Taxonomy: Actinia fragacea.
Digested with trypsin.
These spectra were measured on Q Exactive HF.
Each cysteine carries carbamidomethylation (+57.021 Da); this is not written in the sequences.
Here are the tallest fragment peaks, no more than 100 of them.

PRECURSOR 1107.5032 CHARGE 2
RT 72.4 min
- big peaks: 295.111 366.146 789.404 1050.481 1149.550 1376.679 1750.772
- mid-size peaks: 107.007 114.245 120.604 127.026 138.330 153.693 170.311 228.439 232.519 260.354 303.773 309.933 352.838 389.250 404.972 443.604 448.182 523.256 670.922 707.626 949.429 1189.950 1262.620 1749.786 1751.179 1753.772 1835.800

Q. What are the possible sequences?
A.
1. YMAVDEENLVTCGLDDTIR | secure

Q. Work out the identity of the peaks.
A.
295.111  b2
366.146  b3
389.250  y3
789.404  y7
949.429  y8
1050.481  y9
1149.550  y10
1262.620  y11
1376.679  y12
1749.786  y15